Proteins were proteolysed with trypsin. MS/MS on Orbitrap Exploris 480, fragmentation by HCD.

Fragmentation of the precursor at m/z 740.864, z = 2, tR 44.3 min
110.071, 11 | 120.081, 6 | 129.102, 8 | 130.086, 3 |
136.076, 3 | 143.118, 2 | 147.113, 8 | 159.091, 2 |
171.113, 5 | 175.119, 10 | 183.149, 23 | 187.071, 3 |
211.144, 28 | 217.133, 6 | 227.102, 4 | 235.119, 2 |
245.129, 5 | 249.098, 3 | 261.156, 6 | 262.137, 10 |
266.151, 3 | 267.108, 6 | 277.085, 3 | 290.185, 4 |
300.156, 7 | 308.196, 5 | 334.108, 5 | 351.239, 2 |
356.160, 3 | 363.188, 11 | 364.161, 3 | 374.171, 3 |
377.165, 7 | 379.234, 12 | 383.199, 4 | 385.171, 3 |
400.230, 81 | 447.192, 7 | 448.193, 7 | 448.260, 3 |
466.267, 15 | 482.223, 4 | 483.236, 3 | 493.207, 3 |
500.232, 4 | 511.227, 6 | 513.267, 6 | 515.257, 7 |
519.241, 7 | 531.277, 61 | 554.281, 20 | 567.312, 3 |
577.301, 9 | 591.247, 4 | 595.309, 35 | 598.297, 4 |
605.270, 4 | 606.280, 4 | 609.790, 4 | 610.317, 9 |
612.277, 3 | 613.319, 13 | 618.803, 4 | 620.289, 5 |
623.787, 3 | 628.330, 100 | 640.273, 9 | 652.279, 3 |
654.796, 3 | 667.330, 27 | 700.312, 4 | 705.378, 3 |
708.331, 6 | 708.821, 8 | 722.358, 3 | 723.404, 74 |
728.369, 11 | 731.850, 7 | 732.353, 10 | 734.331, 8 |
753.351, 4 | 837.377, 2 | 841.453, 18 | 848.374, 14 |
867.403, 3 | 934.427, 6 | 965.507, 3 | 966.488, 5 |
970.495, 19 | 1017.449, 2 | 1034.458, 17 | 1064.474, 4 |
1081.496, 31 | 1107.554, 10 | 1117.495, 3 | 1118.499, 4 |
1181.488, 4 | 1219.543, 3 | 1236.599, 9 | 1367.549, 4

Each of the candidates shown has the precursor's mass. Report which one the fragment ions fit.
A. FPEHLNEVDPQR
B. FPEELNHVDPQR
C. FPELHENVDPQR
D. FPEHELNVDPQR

D
Compare the matched b and y ions: 14 for A, 12 for B, 14 for C and 18 for D.

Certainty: 99%
Peaks accounted for:
- imm(H), 110.071
- imm(F), 120.081
- y1+, 175.119
- a2+, 217.133
- b2+, 245.129
- b3-H2O+, 356.160
- int(PEH), 364.161
- b3+, 374.171
- y3+, 400.230
- a4+, 483.236
- int(PEHE), 493.207
- b4+, 511.227
- y4+, 515.257
- y9++, 554.281
- a5+, 612.277
- y10++, 618.803
- b5+, 640.273
- y11++, 667.330
- y6+, 728.369
- parent-H2O++, 731.850
- parent-NH3++, 732.353
- b6+, 753.351
- y7+, 841.453
- b7+, 867.403
- y8+, 970.495
- b9-NH3+, 1064.474
- b9+, 1081.496
- y9+, 1107.554
- y10+, 1236.599
Likely interfering peptide: LGEM[+15.9949]WNNTAADDK (2+), giving y1+ 147.113, b2+ 171.113, b3+ 300.156, y3+ 377.165, b4+ 447.192, y5+ 519.241, y6+ 620.289, y7+ 734.331, y8+ 848.374, y9+ 1034.458, y10+ 1181.488, y12+ 1367.549